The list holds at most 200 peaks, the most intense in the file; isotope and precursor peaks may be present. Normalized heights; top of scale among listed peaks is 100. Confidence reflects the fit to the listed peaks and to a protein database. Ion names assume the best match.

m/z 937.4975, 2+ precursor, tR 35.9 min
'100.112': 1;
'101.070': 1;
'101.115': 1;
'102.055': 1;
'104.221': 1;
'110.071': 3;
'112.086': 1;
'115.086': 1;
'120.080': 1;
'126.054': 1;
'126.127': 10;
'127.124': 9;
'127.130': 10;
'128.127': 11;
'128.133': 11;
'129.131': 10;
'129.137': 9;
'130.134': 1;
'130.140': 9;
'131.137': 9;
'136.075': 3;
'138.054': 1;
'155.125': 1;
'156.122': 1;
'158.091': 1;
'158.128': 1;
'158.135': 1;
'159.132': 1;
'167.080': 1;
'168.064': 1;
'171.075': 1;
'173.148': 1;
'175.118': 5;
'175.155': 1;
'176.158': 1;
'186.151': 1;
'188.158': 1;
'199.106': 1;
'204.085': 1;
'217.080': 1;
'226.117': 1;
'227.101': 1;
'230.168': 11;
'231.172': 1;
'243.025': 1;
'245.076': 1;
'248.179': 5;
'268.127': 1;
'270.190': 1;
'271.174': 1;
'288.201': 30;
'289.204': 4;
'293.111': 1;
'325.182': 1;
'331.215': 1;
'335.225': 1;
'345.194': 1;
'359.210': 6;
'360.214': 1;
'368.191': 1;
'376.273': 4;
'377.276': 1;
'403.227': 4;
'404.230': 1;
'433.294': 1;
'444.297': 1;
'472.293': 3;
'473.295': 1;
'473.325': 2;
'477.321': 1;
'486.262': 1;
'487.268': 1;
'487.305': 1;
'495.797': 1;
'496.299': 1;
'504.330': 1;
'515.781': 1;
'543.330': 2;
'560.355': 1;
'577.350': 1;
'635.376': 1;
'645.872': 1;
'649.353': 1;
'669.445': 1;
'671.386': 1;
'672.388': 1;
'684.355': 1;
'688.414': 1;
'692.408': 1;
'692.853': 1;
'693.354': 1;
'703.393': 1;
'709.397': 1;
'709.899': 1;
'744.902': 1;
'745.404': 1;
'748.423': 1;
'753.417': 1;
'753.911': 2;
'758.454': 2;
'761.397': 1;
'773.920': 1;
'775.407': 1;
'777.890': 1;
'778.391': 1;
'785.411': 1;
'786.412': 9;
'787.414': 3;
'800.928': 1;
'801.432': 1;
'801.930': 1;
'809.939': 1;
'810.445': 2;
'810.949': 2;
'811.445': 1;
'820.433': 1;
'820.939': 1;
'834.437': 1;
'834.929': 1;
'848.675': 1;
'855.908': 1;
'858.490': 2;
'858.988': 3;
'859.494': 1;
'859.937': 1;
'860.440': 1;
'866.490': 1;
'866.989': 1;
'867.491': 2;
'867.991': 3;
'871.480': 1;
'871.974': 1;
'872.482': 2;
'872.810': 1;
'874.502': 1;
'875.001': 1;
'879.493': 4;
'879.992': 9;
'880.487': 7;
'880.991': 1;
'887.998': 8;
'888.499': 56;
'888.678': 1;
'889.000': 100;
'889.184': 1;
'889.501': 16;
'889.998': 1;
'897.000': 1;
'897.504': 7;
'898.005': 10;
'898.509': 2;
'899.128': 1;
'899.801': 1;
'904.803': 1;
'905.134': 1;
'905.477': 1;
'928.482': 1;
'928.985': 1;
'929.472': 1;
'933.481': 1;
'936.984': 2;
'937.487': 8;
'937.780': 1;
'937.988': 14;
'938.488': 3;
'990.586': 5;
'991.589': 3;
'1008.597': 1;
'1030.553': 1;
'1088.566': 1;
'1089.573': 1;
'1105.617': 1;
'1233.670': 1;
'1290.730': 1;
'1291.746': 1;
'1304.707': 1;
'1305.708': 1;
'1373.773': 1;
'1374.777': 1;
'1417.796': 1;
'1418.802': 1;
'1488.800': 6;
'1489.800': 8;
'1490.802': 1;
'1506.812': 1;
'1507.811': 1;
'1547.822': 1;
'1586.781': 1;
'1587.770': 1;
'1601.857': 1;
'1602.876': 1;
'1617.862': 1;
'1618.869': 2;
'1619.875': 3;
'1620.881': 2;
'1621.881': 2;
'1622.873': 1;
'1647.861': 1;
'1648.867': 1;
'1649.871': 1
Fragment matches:
mz,ion
101.070,imm(Q)
102.055,imm(E)
112.086,imm(R-NH3)
120.080,imm(F)
126.127,reporter
127.124,reporter
127.130,reporter
128.127,reporter
128.133,reporter
129.131,reporter
129.137,reporter
130.134,reporter
130.140,reporter
131.137,reporter
158.091,y1-NH3
175.118,y1
230.168,whole tag
231.172,whole tag isotope
270.190,y2-H2O
271.174,y2-NH3
288.201,y2
289.204,y2 isotope
331.215,a1
359.210,b1
360.214,b1 isotope
403.227,y3
404.230,y3 isotope
444.297,a2
472.293,b2
473.295,b2 isotope
486.262,y4-H3PO4
487.268,y4-H3PO4 isotope
495.797,y6-H3PO4^2+
496.299,y6-H3PO4^2+ isotope
543.330,b3
645.872,b7^2+
671.386,b4
672.388,b4 isotope
709.397,y10-H3PO4^2+
709.899,y10-H3PO4^2+ isotope
744.902,b9-H3PO4^2+
745.404,b9-H3PO4^2+ isotope
786.412,b5
787.414,b5 isotope
888.499,prec-H3PO4^2+
889.000,prec-H3PO4^2+ isotope
889.501,prec-H3PO4^2+ 2nd isotope
889.998,prec-H3PO4^2+ 3rd isotope
928.482,prec-H2O^2+
928.985,prec-H2O^2+ isotope
933.481,b6
937.487,prec^2+
937.988,prec^2+ isotope
938.488,prec^2+ 2nd isotope
990.586,y6-H3PO4
991.589,y6-H3PO4 isotope
1088.566,y6
1089.573,y6 isotope
1105.617,y7-H3PO4
1233.670,y8-H3PO4
1290.730,b7
1304.707,y9-H3PO4
1305.708,y9-H3PO4 isotope
1373.773,b8-H3PO4
1374.777,b8-H3PO4 isotope
1417.796,y10-H3PO4
1418.802,y10-H3PO4 isotope
1488.800,b9-H3PO4
1489.800,b9-H3PO4 isotope
1490.802,b9-H3PO4 2nd isotope
1586.781,b9
What it could be:
  [TMT6plex]-EIAQDFK[TMT6plex]T[Phospho]DLR [confident]
PTMs: a TMT 6/10/11-plex tag on the N-terminus, a TMT 6/10/11-plex tag on K7 and phosphorylation on T8
Formula: C74[13C]8H135N18[15N]2O27P
Theoretical neutral mass: 1872.9752 Da
Share of listed intensity explained: 72%
Bonds covered: 10 of 10
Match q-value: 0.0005
Observed mass: 1872.980 Da

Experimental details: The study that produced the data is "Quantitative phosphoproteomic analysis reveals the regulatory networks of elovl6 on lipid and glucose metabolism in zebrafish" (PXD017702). Material from Danio rerio was analysed. Conditions of this sample: material: liver; extract: IMAC phosphopeptide enrichment; tmt mix: wild type and elovl6 knockout livers. The digestion used trypsin. The instrument was Q Exactive Plus, and the fragmentation method was HCD.